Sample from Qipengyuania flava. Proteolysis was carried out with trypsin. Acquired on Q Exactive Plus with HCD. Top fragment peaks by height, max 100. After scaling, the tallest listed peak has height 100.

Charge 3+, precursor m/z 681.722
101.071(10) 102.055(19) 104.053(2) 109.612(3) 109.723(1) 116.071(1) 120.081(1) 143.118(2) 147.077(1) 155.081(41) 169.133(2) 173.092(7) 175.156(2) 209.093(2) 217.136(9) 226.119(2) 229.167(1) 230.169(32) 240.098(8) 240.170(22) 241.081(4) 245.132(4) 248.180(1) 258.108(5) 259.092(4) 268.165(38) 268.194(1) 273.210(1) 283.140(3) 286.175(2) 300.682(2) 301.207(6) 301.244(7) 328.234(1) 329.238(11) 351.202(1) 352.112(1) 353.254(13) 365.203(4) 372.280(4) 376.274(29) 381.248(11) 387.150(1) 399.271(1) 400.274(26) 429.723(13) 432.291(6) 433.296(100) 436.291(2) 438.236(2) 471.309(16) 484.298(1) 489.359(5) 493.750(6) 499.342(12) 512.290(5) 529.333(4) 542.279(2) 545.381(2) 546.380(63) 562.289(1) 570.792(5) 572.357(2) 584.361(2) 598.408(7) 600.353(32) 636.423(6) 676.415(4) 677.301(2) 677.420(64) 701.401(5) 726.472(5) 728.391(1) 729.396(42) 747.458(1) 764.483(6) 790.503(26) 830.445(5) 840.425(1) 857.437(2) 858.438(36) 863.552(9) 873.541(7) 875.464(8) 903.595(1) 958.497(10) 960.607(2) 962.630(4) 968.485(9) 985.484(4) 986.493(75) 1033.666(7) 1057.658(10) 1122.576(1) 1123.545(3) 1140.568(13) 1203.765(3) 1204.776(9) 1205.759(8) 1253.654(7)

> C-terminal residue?
Lysine [K].

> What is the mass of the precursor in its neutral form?
(m/z − 1.00728) × 3 = 2042.144 Da.

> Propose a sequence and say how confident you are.
[TMT6plex]-AVAEEEQPGLIMLGK[TMT6plex]
Probability correct: 0.99

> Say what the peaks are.
101.071	imm. Q
102.055	imm. E
104.053	imm. M
155.081	internal PG
217.136	internal IM-CO
226.119	internal QP
230.169	tag ion
240.098	internal EQ-H2O
241.081	internal EE-H2O
245.132	internal IM
258.108	internal EQ
259.092	internal EE
268.165	internal PGL
273.210	a1
283.140	internal QPG
301.207	b1
372.280	a2
376.274	y1
381.248	internal PGLI
387.150	internal EEQ
400.274	b2
433.296	y2
471.309	b3
512.290	internal PGLIM
529.333	y8++
546.380	y3
572.357	a4
600.353	b4
677.420	y4
701.401	a5
729.396	b5
790.503	y5
830.445	a6
840.425	b6-H2O
858.438	b6
903.595	y6
958.497	a7
960.607	y7
968.485	b7-H2O
986.493	b7
1057.658	y8
1123.545	b9-NH3
1140.568	b9
1253.654	b10
Likely co-fragmented peptide: [TMT6plex]-VAVVQFIK[TMT6plex] (2+), giving y2 489.359, b3 499.342, b4 598.408, y3 636.423, b5 726.472, y4 764.483, y5 863.552, b6 873.541